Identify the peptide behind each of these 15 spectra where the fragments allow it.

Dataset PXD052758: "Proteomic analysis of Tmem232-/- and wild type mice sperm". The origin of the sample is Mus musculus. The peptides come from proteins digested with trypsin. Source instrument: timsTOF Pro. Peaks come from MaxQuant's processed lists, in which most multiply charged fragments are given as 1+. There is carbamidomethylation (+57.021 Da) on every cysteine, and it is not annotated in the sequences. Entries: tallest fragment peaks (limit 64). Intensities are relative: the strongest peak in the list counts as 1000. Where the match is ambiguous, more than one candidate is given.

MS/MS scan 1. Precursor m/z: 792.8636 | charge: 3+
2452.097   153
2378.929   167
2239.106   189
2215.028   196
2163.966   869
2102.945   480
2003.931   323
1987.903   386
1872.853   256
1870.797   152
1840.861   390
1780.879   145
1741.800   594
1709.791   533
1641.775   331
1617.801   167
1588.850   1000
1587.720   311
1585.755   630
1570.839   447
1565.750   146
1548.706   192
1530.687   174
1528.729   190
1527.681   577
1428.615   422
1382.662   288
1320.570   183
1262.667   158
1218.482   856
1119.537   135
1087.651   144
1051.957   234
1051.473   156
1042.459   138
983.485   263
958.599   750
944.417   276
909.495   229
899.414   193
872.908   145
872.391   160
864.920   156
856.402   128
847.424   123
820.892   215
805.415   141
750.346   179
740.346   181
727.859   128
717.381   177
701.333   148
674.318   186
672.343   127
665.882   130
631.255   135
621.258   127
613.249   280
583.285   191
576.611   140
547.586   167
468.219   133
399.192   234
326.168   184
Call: none found

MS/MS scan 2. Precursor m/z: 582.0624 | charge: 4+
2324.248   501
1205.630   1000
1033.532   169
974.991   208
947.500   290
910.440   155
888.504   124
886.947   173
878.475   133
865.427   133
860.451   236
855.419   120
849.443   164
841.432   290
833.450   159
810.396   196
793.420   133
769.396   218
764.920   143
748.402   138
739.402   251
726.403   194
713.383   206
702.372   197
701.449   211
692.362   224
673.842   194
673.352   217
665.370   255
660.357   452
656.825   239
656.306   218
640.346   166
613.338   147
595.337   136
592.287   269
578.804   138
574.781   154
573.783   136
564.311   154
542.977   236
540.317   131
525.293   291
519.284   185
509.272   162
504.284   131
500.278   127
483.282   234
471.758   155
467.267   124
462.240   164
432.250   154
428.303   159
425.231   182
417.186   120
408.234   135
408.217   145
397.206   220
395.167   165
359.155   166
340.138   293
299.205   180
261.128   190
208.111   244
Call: unassigned

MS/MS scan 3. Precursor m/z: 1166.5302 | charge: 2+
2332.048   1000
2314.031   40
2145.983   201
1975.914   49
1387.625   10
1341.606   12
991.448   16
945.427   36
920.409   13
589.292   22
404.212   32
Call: no reliable match

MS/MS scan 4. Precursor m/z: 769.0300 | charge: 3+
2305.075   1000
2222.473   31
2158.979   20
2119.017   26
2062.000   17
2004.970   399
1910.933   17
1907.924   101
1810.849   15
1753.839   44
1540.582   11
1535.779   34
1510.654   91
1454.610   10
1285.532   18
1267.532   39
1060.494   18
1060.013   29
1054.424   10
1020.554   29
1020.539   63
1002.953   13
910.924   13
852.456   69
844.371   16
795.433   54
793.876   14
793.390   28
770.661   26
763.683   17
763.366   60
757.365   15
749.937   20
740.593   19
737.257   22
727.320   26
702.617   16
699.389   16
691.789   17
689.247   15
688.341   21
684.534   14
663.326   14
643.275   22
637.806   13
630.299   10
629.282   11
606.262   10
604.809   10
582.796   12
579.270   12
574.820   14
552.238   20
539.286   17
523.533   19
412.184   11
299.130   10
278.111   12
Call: GEGQLCQSVYYQPICYVLK
Confidence: outside chance
Peak annotations: y6 (795.433), y8 (1020.554), y14++ (910.924), y16 (2062.000), y17 (2119.017), y17++ (1060.013), b11 (1285.532), b13 (1510.654), b18 (2158.979), b11-H2O (1267.532), parent (2305.075)

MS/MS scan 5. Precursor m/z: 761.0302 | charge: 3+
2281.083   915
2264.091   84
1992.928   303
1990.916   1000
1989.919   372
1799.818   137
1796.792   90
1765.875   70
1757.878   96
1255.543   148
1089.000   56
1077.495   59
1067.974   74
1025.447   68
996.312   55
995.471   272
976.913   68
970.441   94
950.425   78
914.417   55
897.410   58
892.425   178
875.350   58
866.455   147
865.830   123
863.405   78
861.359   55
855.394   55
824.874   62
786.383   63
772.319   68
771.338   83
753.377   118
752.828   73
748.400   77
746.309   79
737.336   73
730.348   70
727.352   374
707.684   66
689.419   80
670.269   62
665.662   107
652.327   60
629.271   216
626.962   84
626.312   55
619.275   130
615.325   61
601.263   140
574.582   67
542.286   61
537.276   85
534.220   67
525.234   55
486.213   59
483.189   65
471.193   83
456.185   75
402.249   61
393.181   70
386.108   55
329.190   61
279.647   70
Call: none found

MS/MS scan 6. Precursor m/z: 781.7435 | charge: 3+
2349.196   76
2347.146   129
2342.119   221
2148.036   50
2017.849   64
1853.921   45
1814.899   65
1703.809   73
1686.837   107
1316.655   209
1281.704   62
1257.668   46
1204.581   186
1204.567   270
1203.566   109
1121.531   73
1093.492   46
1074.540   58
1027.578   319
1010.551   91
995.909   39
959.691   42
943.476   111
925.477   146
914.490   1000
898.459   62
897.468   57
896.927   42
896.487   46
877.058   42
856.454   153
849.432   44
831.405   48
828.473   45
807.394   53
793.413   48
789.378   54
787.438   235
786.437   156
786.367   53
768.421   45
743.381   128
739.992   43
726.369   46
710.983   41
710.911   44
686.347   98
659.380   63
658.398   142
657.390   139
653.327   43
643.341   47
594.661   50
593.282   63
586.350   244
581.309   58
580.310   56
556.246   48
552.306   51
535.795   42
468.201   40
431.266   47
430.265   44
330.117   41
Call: no confident match

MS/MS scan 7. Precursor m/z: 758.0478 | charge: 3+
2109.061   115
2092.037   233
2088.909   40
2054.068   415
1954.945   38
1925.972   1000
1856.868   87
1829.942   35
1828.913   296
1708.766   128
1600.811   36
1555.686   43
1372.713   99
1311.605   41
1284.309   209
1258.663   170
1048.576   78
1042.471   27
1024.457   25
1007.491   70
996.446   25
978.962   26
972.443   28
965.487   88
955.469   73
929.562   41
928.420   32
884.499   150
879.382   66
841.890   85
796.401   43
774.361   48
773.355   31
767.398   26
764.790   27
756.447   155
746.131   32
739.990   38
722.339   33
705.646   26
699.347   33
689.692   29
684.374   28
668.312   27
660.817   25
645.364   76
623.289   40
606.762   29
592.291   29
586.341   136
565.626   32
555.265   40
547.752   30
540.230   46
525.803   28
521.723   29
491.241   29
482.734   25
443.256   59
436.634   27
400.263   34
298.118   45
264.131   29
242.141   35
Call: none found

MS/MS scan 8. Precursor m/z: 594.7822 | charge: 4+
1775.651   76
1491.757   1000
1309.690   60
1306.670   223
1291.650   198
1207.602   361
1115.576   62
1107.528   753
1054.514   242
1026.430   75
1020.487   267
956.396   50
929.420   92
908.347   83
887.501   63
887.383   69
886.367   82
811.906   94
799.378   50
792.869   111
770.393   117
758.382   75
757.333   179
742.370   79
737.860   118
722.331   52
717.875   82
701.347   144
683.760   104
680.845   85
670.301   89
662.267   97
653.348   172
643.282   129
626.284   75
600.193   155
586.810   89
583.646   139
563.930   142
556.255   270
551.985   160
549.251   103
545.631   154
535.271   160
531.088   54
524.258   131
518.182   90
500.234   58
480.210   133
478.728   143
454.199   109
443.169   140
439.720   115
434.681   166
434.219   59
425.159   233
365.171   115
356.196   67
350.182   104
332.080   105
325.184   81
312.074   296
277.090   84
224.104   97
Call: not identified

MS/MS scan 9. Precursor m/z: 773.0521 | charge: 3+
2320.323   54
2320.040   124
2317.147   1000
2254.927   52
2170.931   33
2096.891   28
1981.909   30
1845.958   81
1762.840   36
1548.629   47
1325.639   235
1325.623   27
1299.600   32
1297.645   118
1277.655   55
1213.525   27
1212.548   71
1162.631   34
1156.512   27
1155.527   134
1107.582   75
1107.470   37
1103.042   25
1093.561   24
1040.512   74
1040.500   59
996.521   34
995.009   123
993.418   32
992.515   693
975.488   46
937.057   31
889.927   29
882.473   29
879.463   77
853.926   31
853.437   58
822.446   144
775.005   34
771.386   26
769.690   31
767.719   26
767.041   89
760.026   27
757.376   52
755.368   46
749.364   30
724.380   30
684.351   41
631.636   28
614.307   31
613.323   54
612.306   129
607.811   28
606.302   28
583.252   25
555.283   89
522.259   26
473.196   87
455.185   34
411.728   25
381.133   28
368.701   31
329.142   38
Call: unassigned

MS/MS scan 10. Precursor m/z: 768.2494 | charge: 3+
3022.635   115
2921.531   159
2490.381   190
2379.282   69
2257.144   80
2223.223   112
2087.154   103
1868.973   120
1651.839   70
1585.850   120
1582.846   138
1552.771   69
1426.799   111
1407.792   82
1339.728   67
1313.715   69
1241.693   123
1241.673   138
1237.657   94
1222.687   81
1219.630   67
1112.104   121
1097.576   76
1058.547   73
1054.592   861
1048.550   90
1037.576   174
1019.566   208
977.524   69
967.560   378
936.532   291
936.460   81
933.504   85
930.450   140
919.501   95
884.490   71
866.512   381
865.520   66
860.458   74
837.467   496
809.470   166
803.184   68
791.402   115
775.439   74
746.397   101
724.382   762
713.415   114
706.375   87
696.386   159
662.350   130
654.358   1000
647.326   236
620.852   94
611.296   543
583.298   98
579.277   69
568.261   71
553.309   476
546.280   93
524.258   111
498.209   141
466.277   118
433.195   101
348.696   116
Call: no confident match

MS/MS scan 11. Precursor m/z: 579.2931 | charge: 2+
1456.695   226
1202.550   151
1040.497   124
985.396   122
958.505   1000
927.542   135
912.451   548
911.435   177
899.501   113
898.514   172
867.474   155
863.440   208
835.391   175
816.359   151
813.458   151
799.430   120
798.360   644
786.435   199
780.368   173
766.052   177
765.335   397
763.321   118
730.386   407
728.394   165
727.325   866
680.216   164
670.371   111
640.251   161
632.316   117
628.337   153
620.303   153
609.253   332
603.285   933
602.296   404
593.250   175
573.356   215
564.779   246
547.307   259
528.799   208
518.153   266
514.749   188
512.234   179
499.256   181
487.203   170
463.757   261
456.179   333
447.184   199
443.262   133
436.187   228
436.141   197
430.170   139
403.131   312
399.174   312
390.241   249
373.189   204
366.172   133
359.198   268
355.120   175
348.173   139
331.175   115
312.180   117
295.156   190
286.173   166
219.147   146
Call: VFLATNSDYK
Confidence: favoured
Peak annotations: y4 (512.234), y6 (727.325), y7 (798.360), y8 (911.435), y5-NH3 (609.253), y9-H2O (1040.497), b6-H2O (628.337), a2 (219.147)

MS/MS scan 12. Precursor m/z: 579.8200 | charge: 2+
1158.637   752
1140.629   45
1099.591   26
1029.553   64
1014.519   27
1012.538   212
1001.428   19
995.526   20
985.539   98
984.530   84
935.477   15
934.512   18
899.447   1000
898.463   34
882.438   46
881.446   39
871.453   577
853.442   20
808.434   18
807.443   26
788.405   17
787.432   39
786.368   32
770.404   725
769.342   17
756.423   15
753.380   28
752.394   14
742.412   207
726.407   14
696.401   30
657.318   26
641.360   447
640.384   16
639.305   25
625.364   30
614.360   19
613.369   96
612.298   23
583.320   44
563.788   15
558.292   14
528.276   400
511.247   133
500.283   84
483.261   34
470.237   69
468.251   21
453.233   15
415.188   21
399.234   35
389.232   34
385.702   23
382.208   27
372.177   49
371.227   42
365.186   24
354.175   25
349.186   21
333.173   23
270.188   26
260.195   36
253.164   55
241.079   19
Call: LREEIEELK
Confidence: probable
Modifications: none
Calculated monoisotopic mass: 1157.6292 Da
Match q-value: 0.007
Protein match: General vesicular transport factor p115 (Uso1, Q9Z1Z0)
Order taken from the database: L1-R2
Peak annotations: y2 (260.195), y3 (389.232), b2 (270.188), b3 (399.234), b4 (528.276), b5 (641.360), b6 (770.404), b6++ (385.702), b7 (899.447), b8 (1012.538), y3-H2O (371.227), y7-H2O (871.453), b2-NH3 (253.164), b3-NH3 (382.208), b4-NH3 (511.247), b6-H2O (752.394), b6-NH3 (753.380), b7-H2O (881.446), a4 (500.283), a5 (613.369), a6 (742.412), a8 (984.530), parent (1158.637), internal EEI (372.177), a8 iso1 (985.539)

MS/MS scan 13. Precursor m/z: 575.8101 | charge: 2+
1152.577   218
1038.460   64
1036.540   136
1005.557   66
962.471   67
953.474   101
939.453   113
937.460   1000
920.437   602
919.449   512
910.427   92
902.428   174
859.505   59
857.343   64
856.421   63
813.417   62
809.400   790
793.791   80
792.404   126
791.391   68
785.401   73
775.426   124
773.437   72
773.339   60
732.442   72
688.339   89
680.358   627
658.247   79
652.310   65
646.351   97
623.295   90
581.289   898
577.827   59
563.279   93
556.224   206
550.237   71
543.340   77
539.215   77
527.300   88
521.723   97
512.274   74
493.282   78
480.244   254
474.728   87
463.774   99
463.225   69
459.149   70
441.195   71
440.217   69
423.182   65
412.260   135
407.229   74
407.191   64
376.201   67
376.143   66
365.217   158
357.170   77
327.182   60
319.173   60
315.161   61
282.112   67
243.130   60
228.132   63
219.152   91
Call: unidentified

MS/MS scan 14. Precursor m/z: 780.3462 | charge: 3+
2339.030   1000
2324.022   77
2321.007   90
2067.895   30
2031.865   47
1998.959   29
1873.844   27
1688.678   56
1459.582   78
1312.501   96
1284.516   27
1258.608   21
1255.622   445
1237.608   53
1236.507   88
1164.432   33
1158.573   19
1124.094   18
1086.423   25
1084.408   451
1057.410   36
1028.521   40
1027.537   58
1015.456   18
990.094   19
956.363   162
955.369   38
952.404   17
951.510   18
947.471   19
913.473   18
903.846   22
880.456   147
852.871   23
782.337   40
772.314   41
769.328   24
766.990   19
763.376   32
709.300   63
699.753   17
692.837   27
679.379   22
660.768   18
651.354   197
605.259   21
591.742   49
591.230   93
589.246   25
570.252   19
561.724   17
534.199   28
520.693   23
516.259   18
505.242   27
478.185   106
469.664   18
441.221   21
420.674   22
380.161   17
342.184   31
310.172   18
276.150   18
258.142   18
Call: unidentified

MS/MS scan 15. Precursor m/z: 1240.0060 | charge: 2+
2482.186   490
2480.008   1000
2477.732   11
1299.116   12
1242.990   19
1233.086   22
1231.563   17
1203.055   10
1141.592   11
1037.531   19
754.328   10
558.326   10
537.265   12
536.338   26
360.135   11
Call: unassigned